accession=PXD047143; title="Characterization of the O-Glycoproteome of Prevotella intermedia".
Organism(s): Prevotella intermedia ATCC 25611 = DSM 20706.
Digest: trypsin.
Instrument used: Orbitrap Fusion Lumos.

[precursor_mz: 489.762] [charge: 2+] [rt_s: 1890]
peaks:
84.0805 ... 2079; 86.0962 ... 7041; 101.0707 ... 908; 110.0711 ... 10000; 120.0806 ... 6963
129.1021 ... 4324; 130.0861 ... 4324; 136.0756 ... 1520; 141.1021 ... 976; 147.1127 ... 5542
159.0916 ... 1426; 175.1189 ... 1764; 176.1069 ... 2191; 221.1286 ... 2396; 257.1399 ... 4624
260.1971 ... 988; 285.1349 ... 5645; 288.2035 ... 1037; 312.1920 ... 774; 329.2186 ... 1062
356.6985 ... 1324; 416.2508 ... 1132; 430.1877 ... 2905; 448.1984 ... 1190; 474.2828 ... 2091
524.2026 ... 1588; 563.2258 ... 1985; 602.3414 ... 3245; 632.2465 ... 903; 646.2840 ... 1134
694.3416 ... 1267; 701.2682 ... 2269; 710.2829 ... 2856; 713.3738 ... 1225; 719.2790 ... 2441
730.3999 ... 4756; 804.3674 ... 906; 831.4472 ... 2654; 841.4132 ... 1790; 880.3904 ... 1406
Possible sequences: {"FTQQWLR": "99%"}
Elemental formula: C46H67N13O11 | Matched intensity: 34% | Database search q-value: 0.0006
Explained peaks: 86.10 -> imm(L/I) | 101.07 -> imm(Q) | 120.08 -> imm(F) | 159.09 -> imm(W) | 175.12 -> y1 | 221.13 -> a2 | 288.20 -> y2 | 474.28 -> y3 | 602.34 -> y4 | 713.37 -> y5-17 | 730.40 -> y5 | 831.45 -> y6